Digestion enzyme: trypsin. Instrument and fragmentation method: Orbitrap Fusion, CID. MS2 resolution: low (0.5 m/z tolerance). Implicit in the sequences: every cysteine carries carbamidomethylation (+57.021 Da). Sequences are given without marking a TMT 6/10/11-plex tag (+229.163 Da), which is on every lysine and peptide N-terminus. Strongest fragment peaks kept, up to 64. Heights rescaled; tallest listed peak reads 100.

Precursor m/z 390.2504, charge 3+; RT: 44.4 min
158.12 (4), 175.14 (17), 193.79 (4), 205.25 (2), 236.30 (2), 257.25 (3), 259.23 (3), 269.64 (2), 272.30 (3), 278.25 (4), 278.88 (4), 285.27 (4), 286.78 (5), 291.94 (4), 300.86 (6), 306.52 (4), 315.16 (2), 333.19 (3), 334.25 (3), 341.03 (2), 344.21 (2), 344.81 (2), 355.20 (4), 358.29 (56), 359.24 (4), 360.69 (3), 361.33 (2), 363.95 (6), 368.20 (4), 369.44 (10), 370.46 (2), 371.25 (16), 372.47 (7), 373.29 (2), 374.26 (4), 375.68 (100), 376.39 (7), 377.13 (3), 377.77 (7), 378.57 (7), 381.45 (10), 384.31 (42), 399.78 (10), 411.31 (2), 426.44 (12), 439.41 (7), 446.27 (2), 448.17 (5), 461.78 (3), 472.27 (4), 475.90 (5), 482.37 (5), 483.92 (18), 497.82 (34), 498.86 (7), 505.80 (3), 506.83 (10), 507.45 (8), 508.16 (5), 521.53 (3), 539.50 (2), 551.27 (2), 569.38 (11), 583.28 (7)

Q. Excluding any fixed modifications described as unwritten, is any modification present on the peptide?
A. No, there is none to report.

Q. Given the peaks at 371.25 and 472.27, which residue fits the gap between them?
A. The step is 101.02; threonine (T) has residue mass 101.05 and matches it.

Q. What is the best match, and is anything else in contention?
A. RLTPTPVR [99%]

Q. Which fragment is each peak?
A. 175.14 y1, 358.29 a1, 371.25 y3, 384.31 precursor-H2O+++, 399.78 b5++, 472.27 y4, 497.82 b7++, 569.38 y5

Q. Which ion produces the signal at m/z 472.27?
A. What appears at m/z 472.27 is y4, namely the last 4 residues (TPVR), charge 1+.

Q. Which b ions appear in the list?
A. b5 and b7.

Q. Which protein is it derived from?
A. Eukaryotic translation initiation factor 2 subunit alpha (PAPYR_1925, A0ABQ8UTP2), residues 177 to 184.